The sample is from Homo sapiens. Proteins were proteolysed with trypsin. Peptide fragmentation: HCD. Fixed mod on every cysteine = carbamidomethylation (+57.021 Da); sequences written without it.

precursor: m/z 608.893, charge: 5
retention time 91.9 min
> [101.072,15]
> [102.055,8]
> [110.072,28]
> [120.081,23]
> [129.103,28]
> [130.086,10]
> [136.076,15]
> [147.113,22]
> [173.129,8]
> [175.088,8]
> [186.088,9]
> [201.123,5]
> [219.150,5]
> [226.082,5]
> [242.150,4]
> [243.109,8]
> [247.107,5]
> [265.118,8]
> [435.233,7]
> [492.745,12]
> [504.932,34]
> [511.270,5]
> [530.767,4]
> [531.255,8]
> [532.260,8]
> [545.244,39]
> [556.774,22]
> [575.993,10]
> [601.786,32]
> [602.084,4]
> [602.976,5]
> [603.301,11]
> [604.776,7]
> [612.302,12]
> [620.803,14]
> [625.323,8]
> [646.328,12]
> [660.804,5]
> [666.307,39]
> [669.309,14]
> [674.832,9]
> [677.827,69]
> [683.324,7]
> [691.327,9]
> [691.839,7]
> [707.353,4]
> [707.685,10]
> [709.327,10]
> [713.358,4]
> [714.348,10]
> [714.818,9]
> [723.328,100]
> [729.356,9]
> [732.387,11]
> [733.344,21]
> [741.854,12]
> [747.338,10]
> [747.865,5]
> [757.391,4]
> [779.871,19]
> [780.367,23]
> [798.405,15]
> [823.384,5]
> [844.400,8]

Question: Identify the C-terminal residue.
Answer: That is lysine (K).

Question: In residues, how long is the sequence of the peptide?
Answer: Peptide length = 25 residues.

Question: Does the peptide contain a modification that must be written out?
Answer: Yes. Modification entry: oxidation on M1.

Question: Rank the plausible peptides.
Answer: M(ox)RLDYQHEIENLQNQQDSERAAHAK
Conf.: high
Competing matches: none found

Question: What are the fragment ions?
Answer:
101.07 imm Q
102.06 imm E
110.07 imm H
129.10 y1-H2O
130.09 y1-NH3
136.08 imm Y
147.11 y1
201.12 y2-NH3
242.15 int LQ
243.11 int QN
435.23 y8 2+
492.75 y9 2+
532.26 b4
545.24 b8 2+
556.77 y10 2+
601.79 b9 2+
620.80 y11 2+
666.31 b10 2+
669.31 y12-NH3 2+
677.83 y12 2+
714.82 b11-NH3 2+
723.33 b11 2+
733.34 y13-NH3 2+
741.85 y13 2+
779.87 b12 2+
780.37 b12 2+ M+1
798.41 y14 2+
823.38 b6

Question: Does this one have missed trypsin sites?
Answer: The enzyme failed to cut after R2 and R20, giving a count of 2.